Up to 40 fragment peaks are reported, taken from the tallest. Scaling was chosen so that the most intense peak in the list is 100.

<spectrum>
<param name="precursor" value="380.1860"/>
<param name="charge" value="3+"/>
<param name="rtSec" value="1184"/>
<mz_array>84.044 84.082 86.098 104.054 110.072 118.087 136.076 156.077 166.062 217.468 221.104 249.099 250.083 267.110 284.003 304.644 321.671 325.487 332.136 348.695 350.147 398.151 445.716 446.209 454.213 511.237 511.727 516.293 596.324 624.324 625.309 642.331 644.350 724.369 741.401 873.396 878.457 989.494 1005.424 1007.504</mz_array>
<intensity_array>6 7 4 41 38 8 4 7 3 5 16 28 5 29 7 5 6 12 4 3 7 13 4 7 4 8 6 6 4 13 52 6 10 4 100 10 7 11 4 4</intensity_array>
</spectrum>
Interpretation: MEHPQRQNV
Confidence in the match: 0.99
Calculated monoisotopic mass: 1137.5349 Da; Precursor mass error: +1.1 ppm; Backbone bonds with an ion: 7 of 8; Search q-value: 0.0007; Source protein: Zyxin (ZYX, Q15942); Organism: Homo sapiens; Measured neutral mass: 1137.536 Da
Annotated peaks: 84.044 = imm. E-H2O, 104.054 = imm. M, 110.072 = imm. H, 118.087 = y(1)+, 249.099 = internal EH-H2O, 267.110 = internal EH, 398.151 = b(3)+, 454.213 = b(7)++, 511.237 = b(8)++, 516.293 = y(4)+, 624.324 = internal PQRQN, 644.350 = y(5)+, 724.369 = y(6)-NH3+, 741.401 = y(6)+, 878.457 = y(7)+, 989.494 = y(8)-H2O+, 1007.504 = y(8)+

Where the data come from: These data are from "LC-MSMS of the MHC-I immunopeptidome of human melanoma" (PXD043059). The biological source of the sample is Homo sapiens. The sample: extract: MHC class I immunoprecipitated peptides. Digestion protocol: none (no protease). Spectra from orbitrap.